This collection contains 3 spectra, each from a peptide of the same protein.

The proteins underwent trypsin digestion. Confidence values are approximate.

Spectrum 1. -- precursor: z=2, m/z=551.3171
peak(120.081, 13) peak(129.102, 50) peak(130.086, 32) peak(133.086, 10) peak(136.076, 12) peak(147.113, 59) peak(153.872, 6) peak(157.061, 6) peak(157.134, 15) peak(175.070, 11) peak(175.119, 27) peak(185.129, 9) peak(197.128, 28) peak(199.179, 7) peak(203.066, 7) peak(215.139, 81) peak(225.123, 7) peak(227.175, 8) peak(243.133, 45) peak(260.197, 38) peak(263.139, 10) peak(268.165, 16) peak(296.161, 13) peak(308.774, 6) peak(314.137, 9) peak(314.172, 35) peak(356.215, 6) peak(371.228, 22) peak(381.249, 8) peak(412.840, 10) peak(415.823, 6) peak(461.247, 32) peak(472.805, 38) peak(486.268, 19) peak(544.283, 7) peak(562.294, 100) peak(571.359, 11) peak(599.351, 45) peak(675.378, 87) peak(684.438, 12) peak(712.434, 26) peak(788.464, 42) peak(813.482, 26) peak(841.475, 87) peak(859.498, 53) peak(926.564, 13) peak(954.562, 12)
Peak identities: 157.134 is int LA-CO, 175.119 is y1, 185.129 is int LA, 199.179 is int LL-CO, 215.139 is a2, 225.123 is b2-H2O, 227.175 is int LL, 243.133 is b2, 296.161 is b3-H2O, 314.172 is b3, 461.247 is y4, 544.283 is y5-H2O, 562.294 is y5, 675.378 is y6, 788.464 is y7, 859.498 is y8
Best candidate: ELALLTSQAR
Certainty: 99%

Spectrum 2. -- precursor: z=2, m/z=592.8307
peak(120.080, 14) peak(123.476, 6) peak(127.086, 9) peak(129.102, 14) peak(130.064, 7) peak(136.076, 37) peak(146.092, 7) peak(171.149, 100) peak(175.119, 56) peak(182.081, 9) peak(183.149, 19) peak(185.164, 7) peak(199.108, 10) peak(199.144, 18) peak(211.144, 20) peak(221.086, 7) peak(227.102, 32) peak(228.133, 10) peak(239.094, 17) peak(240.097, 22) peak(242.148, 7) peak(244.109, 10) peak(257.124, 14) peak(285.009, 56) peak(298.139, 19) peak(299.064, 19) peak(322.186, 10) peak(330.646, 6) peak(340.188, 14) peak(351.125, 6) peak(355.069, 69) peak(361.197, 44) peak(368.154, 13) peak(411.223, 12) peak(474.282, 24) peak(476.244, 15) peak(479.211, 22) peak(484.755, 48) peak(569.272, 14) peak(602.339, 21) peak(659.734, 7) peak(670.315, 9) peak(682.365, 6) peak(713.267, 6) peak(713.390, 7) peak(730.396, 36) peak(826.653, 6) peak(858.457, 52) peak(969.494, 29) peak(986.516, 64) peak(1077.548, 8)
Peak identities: 171.149 is a2, 175.119 is y1, 199.144 is b2, 228.133 is int VQ, 242.148 is int QL, 257.124 is int QQ, 361.197 is y2, 474.282 is y3, 602.339 is y4, 730.396 is y5, 858.457 is y6, 969.494 is y7-NH3, 986.516 is y7
Best candidate: VVQQQQLWR
Certainty: 99%

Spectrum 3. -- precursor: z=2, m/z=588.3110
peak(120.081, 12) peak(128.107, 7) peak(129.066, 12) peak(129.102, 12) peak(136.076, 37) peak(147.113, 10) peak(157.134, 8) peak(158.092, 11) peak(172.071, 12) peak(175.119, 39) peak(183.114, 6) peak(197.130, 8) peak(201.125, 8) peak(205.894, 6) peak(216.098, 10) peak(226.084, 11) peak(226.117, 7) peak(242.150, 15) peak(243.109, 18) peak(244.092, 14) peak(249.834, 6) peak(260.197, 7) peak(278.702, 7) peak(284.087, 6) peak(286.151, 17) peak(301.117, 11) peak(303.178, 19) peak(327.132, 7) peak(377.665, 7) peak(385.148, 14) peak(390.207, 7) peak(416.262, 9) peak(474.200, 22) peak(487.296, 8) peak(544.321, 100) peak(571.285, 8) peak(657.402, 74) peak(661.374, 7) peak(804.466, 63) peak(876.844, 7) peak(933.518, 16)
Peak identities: 120.081 is Imm-F, 129.066 is b2, 158.092 is y1-NH3, 172.071 is int GN, 175.119 is y1, 216.098 is int NE-CO, 226.084 is b3-NH3, 242.150 is int IQ, 243.109 is b3, 244.092 is int NE, 286.151 is y2-NH3, 301.117 is int GNE, 303.178 is y2, 416.262 is y3, 487.296 is y4, 544.321 is y5, 657.402 is y6, 804.466 is y7, 933.518 is y8
Best candidate: AGNEFLGAIQR
Certainty: 99%

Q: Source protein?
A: Uncharacterized protein (PTSG_10392, F2UR63, Salpingoeca rosetta).